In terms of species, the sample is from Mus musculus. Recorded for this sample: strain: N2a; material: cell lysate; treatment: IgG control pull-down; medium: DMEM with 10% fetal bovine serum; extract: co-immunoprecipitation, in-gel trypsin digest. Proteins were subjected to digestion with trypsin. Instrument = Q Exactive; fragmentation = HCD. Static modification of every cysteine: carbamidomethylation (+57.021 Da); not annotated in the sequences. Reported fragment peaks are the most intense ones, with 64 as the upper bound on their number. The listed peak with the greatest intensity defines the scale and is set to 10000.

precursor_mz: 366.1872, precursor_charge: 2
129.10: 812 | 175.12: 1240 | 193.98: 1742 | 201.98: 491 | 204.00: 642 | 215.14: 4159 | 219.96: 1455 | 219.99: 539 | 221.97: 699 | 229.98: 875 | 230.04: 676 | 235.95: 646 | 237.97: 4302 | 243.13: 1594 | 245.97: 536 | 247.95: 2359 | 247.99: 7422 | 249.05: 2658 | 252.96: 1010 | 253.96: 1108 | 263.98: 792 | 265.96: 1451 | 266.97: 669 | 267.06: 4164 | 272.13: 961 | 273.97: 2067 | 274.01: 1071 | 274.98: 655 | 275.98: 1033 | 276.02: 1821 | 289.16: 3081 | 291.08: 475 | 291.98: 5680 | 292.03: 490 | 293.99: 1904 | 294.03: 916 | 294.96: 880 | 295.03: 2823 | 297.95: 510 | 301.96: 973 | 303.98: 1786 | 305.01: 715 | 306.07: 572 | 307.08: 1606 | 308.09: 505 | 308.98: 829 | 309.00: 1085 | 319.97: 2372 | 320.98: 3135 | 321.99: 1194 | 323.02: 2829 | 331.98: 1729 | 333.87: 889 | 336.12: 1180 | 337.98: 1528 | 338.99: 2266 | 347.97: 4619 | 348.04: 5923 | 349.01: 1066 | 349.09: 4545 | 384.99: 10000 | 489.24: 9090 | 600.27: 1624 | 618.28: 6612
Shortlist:
  LEGGAER, probability 80%
  other, probability 20%
Interpreted peaks: y1 at 175.12, a2 at 215.14, b2 at 243.13, y5 at 489.24, y6-H2O at 600.27, y6 at 618.28